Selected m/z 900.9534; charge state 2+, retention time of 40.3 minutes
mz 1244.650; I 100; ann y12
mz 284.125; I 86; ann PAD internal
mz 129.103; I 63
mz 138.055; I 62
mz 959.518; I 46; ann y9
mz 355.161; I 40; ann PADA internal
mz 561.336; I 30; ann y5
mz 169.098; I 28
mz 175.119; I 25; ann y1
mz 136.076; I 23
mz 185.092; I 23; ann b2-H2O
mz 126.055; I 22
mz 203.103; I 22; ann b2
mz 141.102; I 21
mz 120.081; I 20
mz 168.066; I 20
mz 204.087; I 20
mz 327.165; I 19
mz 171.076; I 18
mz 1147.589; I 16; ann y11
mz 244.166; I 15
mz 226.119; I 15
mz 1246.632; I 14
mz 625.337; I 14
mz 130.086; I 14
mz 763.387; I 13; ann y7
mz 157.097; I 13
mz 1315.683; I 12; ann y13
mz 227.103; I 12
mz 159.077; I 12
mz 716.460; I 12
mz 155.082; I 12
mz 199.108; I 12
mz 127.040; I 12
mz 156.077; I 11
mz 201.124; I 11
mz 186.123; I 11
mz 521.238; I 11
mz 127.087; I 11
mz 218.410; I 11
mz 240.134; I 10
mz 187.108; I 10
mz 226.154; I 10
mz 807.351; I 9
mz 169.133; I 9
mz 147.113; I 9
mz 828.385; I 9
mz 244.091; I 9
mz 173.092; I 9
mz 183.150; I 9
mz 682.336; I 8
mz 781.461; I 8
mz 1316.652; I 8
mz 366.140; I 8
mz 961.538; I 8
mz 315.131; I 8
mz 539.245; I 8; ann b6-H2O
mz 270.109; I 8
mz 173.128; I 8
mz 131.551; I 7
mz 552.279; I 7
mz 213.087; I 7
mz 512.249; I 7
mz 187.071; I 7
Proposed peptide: TTPADAPSTPVSDSSLVR
Estimated probability: 90%
Modified residues: none; Precursor mass error: +1.2 ppm; Intensity explained: 37%; Backbone bonds with an ion: 8 of 17; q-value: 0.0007; Residues the ladder does not order: P3-D5, S8-T9, P10-V11, S12-D13, S14-V17

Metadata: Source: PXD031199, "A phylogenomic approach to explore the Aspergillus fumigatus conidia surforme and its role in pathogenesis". Experimental condition: material: conidial surface peptides (trypsin shaving); medium: potato dextrose agar. Digestion was done with trypsin. For these measurements the instrument was Q Exactive HF.